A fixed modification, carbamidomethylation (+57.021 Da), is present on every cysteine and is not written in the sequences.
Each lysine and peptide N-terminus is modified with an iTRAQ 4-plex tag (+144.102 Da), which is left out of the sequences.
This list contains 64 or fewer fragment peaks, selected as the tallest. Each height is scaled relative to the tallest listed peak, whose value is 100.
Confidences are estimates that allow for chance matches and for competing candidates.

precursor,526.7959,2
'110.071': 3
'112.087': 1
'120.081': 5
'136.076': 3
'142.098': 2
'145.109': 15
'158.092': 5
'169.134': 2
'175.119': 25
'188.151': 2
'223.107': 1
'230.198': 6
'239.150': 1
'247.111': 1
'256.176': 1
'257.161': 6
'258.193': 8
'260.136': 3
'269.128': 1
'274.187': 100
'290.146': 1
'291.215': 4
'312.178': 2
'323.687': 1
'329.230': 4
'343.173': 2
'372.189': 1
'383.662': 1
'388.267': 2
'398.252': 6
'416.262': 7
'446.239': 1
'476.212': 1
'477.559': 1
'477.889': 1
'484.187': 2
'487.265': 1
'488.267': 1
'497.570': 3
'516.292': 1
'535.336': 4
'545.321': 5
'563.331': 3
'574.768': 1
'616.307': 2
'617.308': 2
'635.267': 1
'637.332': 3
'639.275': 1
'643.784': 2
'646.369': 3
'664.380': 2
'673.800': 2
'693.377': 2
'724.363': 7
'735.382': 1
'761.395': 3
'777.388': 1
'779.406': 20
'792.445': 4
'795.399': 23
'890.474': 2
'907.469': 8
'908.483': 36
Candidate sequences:
1. LASFTDVR 99%
Elemental formula: C44[13C]3H77N12[15N]O14
Monoisotopic mass: 1051.5784 Da
Share of listed intensity explained: 71%
Protein match: Dynein axonemal intermediate chain 4 (Dnai4, E9PYY5)
Location: 170-177
Species: Mus musculus
Measured neutral mass: 1051.577 Da
Fragment annotation:
* 274.19 = y2
* 175.12 = y1
* 795.40 = y7
* 779.41 = b6
* 145.11 = intact tag
* 258.19 = b1
* 416.26 = b3
* 724.36 = y6
* 257.16 = y2-NH3
* 398.25 = b3-H2O
* 230.20 = a1
* 120.08 = imm F
* 545.32 = b4-H2O
* 158.09 = y1-NH3
* 329.23 = b2
* 535.34 = a4
* 646.37 = b5-H2O
* 563.33 = b4
* 761.40 = b6-H2O
* 637.33 = y5
* 388.27 = a3
* 664.38 = b5
* 372.19 = y3-NH3
* 256.18 = y2-H2O
* 112.09 = imm R-NH3
* 777.39 = y7-H2O

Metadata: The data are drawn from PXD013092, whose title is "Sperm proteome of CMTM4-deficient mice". The sample was prepared from Mus musculus. Sample conditions: material: sperm; itraq mix: Cmtm4 knockout and wild type. Peptides were generated by digestion with trypsin. Mass spectrometer used: Q Exactive.